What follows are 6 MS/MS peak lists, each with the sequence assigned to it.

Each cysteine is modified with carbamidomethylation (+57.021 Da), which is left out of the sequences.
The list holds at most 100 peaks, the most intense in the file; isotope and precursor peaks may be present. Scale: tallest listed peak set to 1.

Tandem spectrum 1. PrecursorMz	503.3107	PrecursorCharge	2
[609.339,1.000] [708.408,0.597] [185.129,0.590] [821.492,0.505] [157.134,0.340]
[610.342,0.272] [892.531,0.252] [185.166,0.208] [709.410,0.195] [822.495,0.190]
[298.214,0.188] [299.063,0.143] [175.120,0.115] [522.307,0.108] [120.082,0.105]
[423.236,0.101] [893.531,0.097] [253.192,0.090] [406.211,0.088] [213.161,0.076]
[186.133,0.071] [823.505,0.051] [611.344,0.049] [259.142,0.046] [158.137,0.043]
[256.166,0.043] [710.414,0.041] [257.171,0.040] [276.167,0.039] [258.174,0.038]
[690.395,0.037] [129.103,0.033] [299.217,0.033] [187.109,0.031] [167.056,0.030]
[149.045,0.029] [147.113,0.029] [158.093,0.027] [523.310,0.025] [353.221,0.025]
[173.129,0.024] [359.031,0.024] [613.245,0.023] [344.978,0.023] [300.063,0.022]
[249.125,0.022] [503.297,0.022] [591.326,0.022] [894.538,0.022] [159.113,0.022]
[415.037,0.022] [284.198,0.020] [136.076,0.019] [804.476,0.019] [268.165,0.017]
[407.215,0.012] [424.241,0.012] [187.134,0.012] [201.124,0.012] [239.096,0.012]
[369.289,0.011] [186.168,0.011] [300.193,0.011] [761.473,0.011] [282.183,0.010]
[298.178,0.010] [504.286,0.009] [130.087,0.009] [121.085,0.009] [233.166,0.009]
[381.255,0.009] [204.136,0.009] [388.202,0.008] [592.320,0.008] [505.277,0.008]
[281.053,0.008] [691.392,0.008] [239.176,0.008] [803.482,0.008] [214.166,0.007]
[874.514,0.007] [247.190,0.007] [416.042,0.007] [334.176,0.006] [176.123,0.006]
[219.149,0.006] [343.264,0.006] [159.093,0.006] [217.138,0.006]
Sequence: LALVSVFTR
P(correct): 0.99
Chemical formula: C47H80N12O12; Matched intensity: 87%
Ions assigned: 175.120 [y1]; 276.167 [y2]; 423.236 [y3]; 522.307 [y4]; 609.339 [y5]; 708.408 [y6]; 821.492 [y7]; 892.531 [y8]; 185.129 [b2]; 298.214 [b3]; 158.093 [y1-17]; 259.142 [y2-17]; 406.211 [y3-17]; 505.277 [y4-17]; 591.326 [y5-18]; 690.395 [y6-18]; 803.482 [y7-18]; 874.514 [y8-18]; 157.134 [a2]; 159.113 [internal VS-28]; 185.166 [internal LV-28]; 187.109 [internal VS]; 213.161 [internal LV]; 249.125 [internal FT]; 282.183 [internal LVS-18]; 284.198 [internal ALV]; 300.193 [internal LVS]; 334.176 [internal SVF]; 120.082 [Imm-F]; 121.085 [Imm-F M+1]; 158.137 [a2 M+1]; 176.123 [y1 M+1]; 186.133 [b2 M+1]; 186.168 [internal LV-28 M+1]; 187.134 [b2 M+2]; 214.166 [internal LV M+1]; 299.217 [b3 M+1]; 407.215 [y3-17 M+1]; 424.241 [y3 M+1]; 523.310 [y4 M+1]; 610.342 [y5 M+1]; 611.344 [y5 M+2]; 691.392 [y6-18 M+1]; 709.410 [y6 M+1]; 710.414 [y6 M+2]; 822.495 [y7 M+1]; 823.505 [y7 M+2]; 893.531 [y8 M+1]; 894.538 [y8 M+2]

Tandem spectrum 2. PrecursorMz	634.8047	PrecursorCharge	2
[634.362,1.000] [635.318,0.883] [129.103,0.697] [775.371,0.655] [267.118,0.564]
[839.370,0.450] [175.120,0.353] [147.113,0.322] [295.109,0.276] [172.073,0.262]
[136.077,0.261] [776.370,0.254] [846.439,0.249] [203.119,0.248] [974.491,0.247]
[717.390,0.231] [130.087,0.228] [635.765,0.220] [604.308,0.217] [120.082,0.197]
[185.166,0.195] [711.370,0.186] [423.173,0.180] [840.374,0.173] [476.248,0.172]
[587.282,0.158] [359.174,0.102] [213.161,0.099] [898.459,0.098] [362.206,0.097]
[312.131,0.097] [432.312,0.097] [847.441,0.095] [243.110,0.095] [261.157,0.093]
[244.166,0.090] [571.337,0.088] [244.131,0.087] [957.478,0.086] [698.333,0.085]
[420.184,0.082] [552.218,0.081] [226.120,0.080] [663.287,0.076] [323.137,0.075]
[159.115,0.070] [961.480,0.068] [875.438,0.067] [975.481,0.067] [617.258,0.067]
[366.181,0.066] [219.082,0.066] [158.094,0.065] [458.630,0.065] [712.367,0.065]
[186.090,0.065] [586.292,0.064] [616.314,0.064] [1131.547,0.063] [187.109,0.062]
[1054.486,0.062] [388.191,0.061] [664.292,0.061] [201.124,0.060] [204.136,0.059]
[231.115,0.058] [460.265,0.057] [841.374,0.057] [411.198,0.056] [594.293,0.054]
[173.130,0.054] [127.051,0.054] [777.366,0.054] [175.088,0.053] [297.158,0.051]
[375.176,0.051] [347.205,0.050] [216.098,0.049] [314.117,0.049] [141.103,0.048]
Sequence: M(+15.99)FQEIQNTNK
P(correct): 0.99
Chemical formula: C53H85N15O19S; Matched intensity: 36%
Ions assigned: 147.113 [y1]; 261.157 [y2]; 362.206 [y3]; 476.248 [y4]; 604.308 [y5]; 717.390 [y6]; 846.439 [y7]; 974.491 [y8]; 295.109 [b2]; 423.173 [b3]; 552.218 [b4]; 129.103 [y1-18]; 130.087 [y1-17]; 244.131 [y2-17]; 586.292 [y5-18]; 587.282 [y5-17]; 957.478 [y8-17]; 231.115 [b2-64]; 359.174 [b3-64]; 267.118 [a2]; 120.082 [Imm-F]; 847.441 [y7 M+1]

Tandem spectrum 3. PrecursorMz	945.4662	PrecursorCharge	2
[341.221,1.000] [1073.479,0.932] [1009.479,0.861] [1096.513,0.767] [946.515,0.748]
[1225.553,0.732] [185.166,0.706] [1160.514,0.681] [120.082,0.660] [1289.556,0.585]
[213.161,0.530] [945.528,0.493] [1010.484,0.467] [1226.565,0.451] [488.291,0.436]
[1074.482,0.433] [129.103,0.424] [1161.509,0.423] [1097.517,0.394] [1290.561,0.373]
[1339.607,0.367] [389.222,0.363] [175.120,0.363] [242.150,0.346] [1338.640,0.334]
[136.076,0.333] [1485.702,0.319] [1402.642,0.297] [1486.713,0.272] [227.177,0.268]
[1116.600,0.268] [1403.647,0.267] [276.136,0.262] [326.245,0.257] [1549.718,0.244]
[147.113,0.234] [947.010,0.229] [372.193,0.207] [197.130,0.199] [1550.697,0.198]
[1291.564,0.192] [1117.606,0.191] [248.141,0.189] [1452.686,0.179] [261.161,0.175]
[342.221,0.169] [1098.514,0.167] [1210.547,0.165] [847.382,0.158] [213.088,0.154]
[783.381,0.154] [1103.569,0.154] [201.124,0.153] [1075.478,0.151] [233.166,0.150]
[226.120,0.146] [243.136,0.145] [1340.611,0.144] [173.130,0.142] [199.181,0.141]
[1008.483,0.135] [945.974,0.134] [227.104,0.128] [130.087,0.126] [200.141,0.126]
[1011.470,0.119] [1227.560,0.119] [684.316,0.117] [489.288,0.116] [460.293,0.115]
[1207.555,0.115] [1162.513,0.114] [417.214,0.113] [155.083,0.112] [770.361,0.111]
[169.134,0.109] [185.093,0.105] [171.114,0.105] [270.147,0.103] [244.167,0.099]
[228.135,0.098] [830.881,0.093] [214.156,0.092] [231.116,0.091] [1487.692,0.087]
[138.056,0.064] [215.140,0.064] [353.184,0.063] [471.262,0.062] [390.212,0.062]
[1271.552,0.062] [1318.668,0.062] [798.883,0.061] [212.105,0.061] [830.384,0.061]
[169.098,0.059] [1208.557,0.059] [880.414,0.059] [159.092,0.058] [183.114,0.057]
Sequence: VIQFLESPEYNM(+15.99)FTR
P(correct): 0.99
Chemical formula: C86H128N20O26S; Matched intensity: 61%
Ions assigned: 175.120 [y1]; 684.316 [y5]; 847.382 [y6]; 1073.479 [y8]; 1160.514 [y9]; 1289.556 [y10]; 1402.642 [y11]; 1549.718 [y12]; 213.161 [b2]; 341.221 [b3]; 488.291 [b4]; 783.381 [y6-64]; 1009.479 [y8-64]; 1096.513 [y9-64]; 1225.553 [y10-64]; 1271.552 [y10-18]; 1338.640 [y11-64]; 1485.702 [y12-64]; 830.384 [y13-18^2]; 830.881 [y13-17^2]; 471.262 [b4-17]; 185.166 [a2]; 460.293 [a4]; 389.222 [internal IQF]; 120.082 [Imm-F]; 136.076 [Imm-Y]; 342.221 [b3 M+1]; 1010.484 [y8-64 M+1]; 1074.482 [y8 M+1]; 1075.478 [y8 M+2]; 1097.517 [y9-64 M+1]; 1098.514 [y9-64 M+2]; 1161.509 [y9 M+1]; 1162.513 [y9 M+2]; 1226.565 [y10-64 M+1]; 1227.560 [y10-64 M+2]; 1290.561 [y10 M+1]; 1291.564 [y10 M+2]; 1403.647 [y11 M+1]; 1486.713 [y12-64 M+1]

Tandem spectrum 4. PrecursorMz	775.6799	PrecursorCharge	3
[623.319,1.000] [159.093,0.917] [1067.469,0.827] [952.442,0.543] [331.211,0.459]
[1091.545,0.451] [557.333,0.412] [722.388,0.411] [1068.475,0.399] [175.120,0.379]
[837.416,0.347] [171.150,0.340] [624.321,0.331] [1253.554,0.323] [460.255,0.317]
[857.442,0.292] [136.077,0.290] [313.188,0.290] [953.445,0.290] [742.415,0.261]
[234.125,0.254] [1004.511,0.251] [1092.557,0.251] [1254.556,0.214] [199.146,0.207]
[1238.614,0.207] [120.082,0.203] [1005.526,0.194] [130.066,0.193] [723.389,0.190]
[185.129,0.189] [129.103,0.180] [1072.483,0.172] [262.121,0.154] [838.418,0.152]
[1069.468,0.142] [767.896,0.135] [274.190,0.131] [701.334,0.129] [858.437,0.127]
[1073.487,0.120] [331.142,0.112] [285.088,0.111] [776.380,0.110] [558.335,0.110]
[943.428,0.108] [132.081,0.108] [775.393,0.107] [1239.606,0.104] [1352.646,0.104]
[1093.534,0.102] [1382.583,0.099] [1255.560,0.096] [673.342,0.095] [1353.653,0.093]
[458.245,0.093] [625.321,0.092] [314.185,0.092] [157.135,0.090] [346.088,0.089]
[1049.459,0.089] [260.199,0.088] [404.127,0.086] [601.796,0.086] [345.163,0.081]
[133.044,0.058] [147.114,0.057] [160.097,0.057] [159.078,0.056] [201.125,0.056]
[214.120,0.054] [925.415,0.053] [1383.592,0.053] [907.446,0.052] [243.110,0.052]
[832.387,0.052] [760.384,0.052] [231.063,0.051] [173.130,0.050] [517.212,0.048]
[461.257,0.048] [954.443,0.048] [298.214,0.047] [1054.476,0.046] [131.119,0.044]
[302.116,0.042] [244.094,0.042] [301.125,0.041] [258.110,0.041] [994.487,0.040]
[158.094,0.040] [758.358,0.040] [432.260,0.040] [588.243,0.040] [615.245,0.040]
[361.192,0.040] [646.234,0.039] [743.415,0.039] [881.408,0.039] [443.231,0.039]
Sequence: LALCGGEGGQEWDDDVYEGVR
P(correct): 0.99
Chemical formula: C98H145N27O37S; Matched intensity: 60%
Ions assigned: 175.120 [y1]; 274.190 [y2]; 331.211 [y3]; 460.255 [y4]; 623.319 [y5]; 722.388 [y6]; 837.416 [y7]; 952.442 [y8]; 1067.469 [y9]; 1253.554 [y10]; 1382.583 [y11]; 185.129 [b2]; 298.214 [b3]; 458.245 [b4]; 701.334 [b7]; 758.358 [b8]; 943.428 [b10]; 1072.483 [b11]; 158.094 [y1-17]; 314.185 [y3-17]; 443.231 [y4-17]; 1049.459 [y9-18]; 925.415 [b10-18]; 1054.476 [b11-18]; 157.135 [a2]; 673.342 [a7]; 231.063 [internal DD]; 243.110 [internal GGQ]; 244.094 [internal GGE]; 258.110 [internal QE]; 302.116 [internal WD]; 345.163 [internal ALC]; 346.088 [internal DDD]; 404.127 [internal CGGE]; 133.044 [Imm-C(cam)]; 136.077 [Imm-Y]; 159.093 [Imm-W]; 160.097 [Imm-W M+1]; 461.257 [y4 M+1]; 624.321 [y5 M+1]; 625.321 [y5 M+2]; 723.389 [y6 M+1]; 838.418 [y7 M+1]; 953.445 [y8 M+1]; 954.443 [y8 M+2]; 1068.475 [y9 M+1]; 1073.487 [b11 M+1]; 1254.556 [y10 M+1]; 1255.560 [y10 M+2]; 1383.592 [y11 M+1]

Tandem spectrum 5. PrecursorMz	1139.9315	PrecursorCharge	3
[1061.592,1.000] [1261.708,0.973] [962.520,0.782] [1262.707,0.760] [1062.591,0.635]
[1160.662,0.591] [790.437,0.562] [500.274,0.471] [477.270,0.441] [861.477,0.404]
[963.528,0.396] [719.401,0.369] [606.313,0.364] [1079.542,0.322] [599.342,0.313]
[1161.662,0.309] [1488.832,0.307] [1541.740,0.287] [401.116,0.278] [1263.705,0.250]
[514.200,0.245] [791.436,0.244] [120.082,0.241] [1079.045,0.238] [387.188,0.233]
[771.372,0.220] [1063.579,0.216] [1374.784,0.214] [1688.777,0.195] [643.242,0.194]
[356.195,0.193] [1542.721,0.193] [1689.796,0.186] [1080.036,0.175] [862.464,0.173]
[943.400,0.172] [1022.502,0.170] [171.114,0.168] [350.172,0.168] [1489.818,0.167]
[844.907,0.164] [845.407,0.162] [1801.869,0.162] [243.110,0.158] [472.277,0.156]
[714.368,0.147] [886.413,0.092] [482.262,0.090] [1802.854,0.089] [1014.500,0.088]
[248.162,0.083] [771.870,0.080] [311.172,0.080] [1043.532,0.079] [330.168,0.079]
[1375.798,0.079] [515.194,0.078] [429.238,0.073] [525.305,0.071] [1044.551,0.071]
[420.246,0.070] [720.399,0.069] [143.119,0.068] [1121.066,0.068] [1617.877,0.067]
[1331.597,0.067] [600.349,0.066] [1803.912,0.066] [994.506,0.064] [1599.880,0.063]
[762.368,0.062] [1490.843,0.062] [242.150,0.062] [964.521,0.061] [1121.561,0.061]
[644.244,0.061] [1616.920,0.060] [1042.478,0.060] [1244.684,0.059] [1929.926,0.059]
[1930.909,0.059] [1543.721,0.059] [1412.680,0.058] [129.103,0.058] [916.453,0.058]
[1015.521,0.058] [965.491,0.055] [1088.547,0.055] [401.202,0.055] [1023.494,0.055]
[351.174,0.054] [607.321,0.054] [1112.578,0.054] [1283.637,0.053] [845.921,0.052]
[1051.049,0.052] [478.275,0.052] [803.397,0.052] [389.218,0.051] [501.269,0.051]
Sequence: AVTDLVDGDKPTAEEFLQNLTVVTAALEGTATK
P(correct): 0.99
Chemical formula: C149H245N37O54; Matched intensity: 81%
Ions assigned: 248.162 [y2]; 420.246 [y4]; 477.270 [y5]; 606.313 [y6]; 719.401 [y7]; 790.437 [y8]; 861.477 [y9]; 962.520 [y10]; 1061.592 [y11]; 1160.662 [y12]; 1261.708 [y13]; 1374.784 [y14]; 1488.832 [y15]; 1616.920 [y16]; 171.114 [b2]; 387.188 [b4]; 500.274 [b5]; 599.342 [b6]; 714.368 [b7]; 886.413 [b9]; 1014.500 [b10]; 1283.637 [b13]; 1412.680 [b14]; 1541.740 [b15]; 771.372 [b15^2]; 1688.777 [b16]; 844.907 [b16^2]; 1801.869 [b17]; 1929.926 [b18]; 965.491 [b18^2]; 1022.502 [b19^2]; 1079.045 [b20^2]; 129.103 [y1-18]; 1044.551 [y11-17]; 1244.684 [y13-17]; 1599.880 [y16-17]; 482.262 [b5-18]; 762.368 [b15-18^2]; 1121.066 [b21-17^2]; 143.119 [a2]; 472.277 [a5]; 242.150 [internal LQ]; 243.110 [internal QN]; 330.168 [internal TDL]; 356.195 [internal LQN]; 389.218 [internal FLQ]; 401.202 [internal LEGT]; 429.238 [internal VTDL]; 120.082 [Imm-F]; 478.275 [y5 M+1]; 600.349 [b6 M+1]; 607.321 [y6 M+1]; 720.399 [y7 M+1]; 771.870 [b15^2 M+1]; 791.436 [y8 M+1]; 845.407 [b16^2 M+1]; 963.528 [y10 M+1]; 1062.591 [y11 M+1]; 1079.542 [b20^2 M+1]; 1080.036 [b20^2 M+2]; 1121.561 [b21-17^2 M+1]; 1161.662 [y12 M+1]; 1262.707 [y13 M+1]; 1263.705 [y13 M+2]; 1375.798 [y14 M+1]

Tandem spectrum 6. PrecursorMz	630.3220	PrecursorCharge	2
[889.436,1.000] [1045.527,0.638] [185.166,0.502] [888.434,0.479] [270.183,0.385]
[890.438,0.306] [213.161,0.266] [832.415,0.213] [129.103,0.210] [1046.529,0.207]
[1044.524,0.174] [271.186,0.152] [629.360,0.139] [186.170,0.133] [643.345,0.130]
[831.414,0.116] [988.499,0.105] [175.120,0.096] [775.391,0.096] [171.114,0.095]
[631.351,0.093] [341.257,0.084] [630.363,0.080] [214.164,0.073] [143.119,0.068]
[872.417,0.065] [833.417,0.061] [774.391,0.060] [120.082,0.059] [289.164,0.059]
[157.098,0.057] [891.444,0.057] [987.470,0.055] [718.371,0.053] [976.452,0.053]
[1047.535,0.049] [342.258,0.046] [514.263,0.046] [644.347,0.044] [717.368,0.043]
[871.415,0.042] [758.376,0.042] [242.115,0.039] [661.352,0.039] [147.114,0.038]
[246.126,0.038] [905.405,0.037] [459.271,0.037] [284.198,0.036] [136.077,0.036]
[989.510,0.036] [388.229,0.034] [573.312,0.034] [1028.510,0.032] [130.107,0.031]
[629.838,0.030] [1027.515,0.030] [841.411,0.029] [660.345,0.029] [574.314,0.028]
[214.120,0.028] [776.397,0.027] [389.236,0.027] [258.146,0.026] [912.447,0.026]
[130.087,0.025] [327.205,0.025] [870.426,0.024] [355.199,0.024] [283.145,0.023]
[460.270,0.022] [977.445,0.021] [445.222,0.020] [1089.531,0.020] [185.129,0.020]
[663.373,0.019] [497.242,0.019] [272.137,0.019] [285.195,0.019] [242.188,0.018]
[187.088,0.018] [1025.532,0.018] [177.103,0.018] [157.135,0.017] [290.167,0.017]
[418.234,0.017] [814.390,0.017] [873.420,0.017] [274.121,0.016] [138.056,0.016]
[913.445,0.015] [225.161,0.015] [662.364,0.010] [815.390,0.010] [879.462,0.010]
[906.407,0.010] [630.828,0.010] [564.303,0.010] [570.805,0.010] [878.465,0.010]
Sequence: AVLAM(+15.99)DPQAAEK
P(correct): 0.90
Chemical formula: C53H90N14O19S; Matched intensity: 12%
Ions assigned: 147.114 [y1]; 418.234 [y4]; 643.345 [y6]; 758.376 [y7]; 905.405 [y8]; 976.452 [y9]; 1089.531 [y10]; 171.114 [b2]; 284.198 [b3]; 129.103 [y1-18]; 130.087 [y1-17]; 258.146 [y2-18]; 841.411 [y8-64]; 912.447 [y9-64]; 1025.532 [y10-64]; 143.119 [a2]; 130.107 [y1-18 M+1]; 644.347 [y6 M+1]; 906.407 [y8 M+1]; 913.445 [y9-64 M+1]

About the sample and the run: The sample originates from Arabidopsis thaliana. Peptides were generated by digestion with trypsin. Note that the instrument was Q Exactive.